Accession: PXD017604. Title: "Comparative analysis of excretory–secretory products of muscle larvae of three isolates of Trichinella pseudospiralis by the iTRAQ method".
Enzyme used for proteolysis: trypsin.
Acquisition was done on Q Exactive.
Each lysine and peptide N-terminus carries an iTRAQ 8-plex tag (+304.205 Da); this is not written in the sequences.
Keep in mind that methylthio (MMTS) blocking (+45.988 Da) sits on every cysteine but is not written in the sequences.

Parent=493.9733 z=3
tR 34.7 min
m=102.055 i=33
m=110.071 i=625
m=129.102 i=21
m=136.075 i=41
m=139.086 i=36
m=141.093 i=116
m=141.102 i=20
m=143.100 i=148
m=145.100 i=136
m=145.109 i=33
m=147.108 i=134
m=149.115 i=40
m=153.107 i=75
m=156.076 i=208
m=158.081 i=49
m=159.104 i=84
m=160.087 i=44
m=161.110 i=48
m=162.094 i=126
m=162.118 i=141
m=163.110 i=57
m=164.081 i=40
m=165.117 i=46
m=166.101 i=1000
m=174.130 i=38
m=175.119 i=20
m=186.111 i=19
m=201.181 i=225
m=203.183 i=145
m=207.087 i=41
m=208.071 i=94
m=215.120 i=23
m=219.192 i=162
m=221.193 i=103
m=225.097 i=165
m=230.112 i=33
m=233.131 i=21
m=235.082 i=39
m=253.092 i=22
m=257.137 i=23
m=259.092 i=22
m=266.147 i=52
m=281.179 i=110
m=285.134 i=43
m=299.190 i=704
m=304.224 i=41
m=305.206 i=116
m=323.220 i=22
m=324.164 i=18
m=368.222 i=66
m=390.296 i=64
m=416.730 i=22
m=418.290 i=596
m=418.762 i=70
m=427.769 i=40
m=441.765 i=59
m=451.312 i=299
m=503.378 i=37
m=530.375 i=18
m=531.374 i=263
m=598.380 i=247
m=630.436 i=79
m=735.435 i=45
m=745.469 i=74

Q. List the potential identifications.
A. LLVN[Deamidated]HFK (prob. 0.98)

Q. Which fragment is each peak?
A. 110.071 imm. H | 305.206 cleaved tag | 368.222 y3^2+ | 390.296 a1 | 418.290 b1 | 441.765 b5^2+ | 451.312 y1 | 503.378 a2 | 531.374 b2 | 598.380 y2 | 630.436 b3 | 735.435 y3 | 745.469 b4

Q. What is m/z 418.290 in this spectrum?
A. The identity of the m/z 418.290 peak is b1: the first residue (L), charge 1+.

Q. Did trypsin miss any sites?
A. No missed sites.